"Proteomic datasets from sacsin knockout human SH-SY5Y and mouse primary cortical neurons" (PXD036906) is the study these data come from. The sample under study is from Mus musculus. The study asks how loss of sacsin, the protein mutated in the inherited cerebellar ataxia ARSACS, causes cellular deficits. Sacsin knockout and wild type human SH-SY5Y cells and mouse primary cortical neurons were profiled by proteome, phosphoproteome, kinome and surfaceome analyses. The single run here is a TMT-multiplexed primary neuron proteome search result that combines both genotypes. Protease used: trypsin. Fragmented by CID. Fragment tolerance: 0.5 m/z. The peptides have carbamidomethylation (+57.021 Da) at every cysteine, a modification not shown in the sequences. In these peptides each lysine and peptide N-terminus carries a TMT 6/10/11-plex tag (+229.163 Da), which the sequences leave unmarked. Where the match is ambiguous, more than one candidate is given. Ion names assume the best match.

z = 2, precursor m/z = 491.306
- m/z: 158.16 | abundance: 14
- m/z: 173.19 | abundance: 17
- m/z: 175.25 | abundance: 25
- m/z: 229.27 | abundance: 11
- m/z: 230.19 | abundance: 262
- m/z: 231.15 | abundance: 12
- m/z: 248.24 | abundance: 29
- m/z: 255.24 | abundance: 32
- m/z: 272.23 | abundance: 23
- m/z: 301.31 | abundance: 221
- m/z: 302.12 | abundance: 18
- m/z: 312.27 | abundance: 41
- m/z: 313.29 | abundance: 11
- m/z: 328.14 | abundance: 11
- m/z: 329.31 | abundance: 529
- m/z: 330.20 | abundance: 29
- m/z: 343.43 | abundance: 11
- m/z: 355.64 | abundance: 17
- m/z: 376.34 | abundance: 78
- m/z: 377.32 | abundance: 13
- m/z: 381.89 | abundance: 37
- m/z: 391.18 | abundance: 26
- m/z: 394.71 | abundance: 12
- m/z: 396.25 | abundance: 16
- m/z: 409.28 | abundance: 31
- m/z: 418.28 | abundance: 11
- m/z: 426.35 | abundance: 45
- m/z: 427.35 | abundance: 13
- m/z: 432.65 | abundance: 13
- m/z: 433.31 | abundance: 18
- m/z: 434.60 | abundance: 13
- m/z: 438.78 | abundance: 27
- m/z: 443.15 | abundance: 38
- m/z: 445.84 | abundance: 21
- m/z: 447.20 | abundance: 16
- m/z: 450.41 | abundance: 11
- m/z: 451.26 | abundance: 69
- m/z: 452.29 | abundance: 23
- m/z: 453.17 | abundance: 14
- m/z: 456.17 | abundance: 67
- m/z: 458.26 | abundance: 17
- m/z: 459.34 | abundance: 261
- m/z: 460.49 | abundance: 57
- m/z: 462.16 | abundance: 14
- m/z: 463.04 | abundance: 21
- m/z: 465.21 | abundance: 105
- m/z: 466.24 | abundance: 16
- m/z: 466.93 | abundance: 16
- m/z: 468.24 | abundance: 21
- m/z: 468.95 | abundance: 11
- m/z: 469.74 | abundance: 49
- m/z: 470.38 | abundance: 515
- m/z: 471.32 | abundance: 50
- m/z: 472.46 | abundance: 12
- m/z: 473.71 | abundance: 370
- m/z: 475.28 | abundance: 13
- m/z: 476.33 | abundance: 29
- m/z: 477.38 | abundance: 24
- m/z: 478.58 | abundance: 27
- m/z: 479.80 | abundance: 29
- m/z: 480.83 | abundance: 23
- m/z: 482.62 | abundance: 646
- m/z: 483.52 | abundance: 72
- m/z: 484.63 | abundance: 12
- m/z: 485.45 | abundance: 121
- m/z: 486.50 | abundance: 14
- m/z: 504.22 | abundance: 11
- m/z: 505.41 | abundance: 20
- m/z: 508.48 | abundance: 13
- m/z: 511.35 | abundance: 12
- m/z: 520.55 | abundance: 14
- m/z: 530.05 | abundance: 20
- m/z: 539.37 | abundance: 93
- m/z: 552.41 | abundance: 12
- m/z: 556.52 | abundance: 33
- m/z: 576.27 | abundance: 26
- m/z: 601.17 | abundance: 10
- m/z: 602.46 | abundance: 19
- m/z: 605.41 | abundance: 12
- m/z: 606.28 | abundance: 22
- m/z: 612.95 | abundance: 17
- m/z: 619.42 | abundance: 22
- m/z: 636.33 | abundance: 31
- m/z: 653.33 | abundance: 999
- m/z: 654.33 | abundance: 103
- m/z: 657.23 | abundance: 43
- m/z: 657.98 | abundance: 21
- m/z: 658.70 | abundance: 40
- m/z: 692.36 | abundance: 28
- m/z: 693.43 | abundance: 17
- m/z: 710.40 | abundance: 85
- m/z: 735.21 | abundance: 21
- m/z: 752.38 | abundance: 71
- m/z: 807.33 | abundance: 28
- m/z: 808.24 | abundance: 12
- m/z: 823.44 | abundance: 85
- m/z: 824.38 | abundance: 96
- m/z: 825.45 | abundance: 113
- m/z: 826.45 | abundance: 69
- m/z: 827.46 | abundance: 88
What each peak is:
ion	m/z
y6	653.33
precursor-H2O(2+)	482.62
b1 or y3	329.31
a1	301.31
y6+i	654.33
b3	539.37
b5	710.40
b2	426.35
y4	443.15
b5-H2O	692.36
b6	807.33
y1	175.25
y2	272.23
b2+i	427.35
b6+i	808.24
Best candidate: VPLNGPR, good, 90%
Calculated monoisotopic mass: 980.5970 Da; Share of listed intensity explained: 43%; Bonds covered: 5 of 6; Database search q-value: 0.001; From protein: Protein arginine N-methyltransferase 7 (Prmt7, Q922X9); Location: 660-666; Organism: Mus musculus; Neutral mass: 980.597 Da; Residues the ladder does not order: N4-G5